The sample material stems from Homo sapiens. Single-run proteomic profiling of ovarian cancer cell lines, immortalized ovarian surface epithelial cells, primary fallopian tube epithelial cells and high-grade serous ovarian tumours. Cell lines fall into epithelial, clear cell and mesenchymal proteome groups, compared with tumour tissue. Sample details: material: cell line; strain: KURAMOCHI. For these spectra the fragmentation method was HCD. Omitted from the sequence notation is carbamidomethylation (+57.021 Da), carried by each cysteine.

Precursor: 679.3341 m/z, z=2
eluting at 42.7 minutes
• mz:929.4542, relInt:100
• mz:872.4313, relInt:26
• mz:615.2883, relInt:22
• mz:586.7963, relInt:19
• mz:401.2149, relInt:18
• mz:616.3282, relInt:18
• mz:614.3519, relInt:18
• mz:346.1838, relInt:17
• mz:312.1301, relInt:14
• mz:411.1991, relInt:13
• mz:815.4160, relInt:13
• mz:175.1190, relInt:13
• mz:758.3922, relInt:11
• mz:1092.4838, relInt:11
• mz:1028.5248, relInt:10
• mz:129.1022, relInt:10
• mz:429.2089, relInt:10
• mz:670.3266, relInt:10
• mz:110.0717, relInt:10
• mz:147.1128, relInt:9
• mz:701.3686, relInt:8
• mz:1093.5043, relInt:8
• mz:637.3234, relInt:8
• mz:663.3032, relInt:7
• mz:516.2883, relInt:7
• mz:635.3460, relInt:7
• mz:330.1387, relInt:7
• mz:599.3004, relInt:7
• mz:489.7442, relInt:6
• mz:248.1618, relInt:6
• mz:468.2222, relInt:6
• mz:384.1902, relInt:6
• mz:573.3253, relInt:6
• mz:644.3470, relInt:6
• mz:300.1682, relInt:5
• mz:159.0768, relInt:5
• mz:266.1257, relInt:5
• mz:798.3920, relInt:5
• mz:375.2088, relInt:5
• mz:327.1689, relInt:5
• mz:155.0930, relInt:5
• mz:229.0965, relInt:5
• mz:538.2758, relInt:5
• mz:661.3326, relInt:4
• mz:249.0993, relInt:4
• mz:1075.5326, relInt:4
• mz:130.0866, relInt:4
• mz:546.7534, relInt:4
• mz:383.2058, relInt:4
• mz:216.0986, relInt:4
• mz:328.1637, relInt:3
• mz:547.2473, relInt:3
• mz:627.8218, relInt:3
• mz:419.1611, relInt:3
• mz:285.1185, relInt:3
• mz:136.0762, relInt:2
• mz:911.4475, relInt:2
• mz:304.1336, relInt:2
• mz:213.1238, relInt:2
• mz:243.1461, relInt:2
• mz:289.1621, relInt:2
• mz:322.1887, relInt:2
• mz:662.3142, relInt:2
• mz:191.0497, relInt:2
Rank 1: TGGGGVGGGGGGAGIGGGR
Confidence: 0.99
Could also be: nothing close
Chemical formula: C52H88N22O21
Monoisotopic mass: 1356.6494 Da
Backbone bonds with an ion: 13 of 18
From protein: Atrial natriuretic peptide receptor 3 (NPR3, P17342)
Neutral mass: 1356.654 Da
Residues whose order the peaks leave open: T1-G2, G12-A13, G14-I15
Assignments:
929.4542: y13
872.4313: y12
401.2149: a6
346.1838: y4
312.1301: b5-H2O
411.1991: b6-H2O
815.4160: y11
175.1190: y1
758.3922: y10
1028.5248: y14
429.2089: b6
670.3266: precursor-H2O++
701.3686: y9
516.2883: y6
330.1387: b5
468.2222: b7-H2O
644.3470: y8
159.0768: b2
798.3920: y11-NH3
216.0986: b3
289.1621: y3